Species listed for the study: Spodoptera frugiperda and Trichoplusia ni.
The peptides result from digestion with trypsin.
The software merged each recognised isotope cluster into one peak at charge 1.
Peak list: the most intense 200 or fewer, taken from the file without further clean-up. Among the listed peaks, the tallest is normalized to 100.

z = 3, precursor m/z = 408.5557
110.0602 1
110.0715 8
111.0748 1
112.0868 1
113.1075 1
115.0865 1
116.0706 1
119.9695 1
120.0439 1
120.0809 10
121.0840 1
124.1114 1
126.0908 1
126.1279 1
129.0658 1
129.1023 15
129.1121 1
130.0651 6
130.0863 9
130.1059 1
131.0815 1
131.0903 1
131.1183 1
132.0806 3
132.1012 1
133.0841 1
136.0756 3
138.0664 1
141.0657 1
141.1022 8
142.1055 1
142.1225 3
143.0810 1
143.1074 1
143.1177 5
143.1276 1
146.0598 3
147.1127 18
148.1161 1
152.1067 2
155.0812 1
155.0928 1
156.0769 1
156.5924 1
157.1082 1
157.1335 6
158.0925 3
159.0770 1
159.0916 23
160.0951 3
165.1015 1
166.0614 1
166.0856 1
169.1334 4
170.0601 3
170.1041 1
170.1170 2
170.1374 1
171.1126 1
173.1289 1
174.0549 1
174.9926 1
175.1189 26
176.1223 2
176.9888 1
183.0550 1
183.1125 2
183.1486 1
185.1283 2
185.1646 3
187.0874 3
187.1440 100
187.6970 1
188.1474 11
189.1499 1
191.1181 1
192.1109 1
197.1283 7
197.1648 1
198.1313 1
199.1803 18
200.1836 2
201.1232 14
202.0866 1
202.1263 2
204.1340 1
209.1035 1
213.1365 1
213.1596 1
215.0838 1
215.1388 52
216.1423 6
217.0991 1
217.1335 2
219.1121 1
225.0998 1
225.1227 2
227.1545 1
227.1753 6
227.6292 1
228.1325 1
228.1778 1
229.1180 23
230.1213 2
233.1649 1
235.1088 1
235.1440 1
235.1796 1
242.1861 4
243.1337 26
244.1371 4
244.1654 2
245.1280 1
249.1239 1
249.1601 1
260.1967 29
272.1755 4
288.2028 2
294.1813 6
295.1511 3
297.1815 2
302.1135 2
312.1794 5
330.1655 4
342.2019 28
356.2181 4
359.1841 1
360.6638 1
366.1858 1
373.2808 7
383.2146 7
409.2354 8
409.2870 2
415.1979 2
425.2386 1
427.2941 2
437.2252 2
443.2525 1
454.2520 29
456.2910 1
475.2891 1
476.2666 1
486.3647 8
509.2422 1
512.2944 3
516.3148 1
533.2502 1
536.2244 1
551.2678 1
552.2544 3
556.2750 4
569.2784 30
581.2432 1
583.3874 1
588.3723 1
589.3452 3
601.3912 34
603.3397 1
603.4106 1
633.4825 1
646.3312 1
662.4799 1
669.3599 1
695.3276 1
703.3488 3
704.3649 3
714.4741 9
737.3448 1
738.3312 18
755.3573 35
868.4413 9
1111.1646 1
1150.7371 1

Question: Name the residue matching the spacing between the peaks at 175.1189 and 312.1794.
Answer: The separation is 137.0605, consistent with histidine (H) at residue mass 137.0589.

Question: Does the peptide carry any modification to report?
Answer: None to report.

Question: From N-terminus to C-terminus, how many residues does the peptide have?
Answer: 10 residues long.

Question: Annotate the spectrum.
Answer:
| m/z | ion |
|---|---|
| 175.1189 | y(1) |
| 312.1794 | y(2) |
| 156.5924 | y(2)++ |
| 383.2146 | y(3) |
| 192.1109 | y(3)++ |
| 454.2520 | y(4) |
| 227.6292 | y(4)++ |
| 569.2784 | y(5) |
| 755.3573 | y(6) |
| 868.4413 | y(7) |
| 243.1337 | b(2) |
| 356.2181 | b(3) |
| 157.1082 | y(1)-H2O |
| 158.0925 | y(1)-NH3 |
| 295.1511 | y(2)-NH3 |
| 366.1858 | y(3)-NH3 |
| 437.2252 | y(4)-NH3 |
| 551.2678 | y(5)-H2O |
| 552.2544 | y(5)-NH3 |
| 737.3448 | y(6)-H2O |
| 738.3312 | y(6)-NH3 |
| 225.1227 | b(2)-H2O |
| 215.1388 | a(2) |
| 415.1979 | int LWD |
| 110.0715 | imm(H) |
| 112.0868 | imm(R-NH3) |
| 129.1121 | imm(R) |
| 159.0916 | imm(W) |
| 111.0748 | imm(H) 13C |
| 160.0951 | imm(W) 13C |
| 176.1223 | y(1) 13C |
| 216.1423 | a(2) 13C |
| 228.1325 | y(4)++ 13C |
| 244.1371 | b(2) 13C |

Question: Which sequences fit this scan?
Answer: LELLWDAAHR, 99%

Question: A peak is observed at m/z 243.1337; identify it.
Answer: The peak at m/z 243.1337 is the ion b(2), which here means the first 2 residues (LE), charge 1+.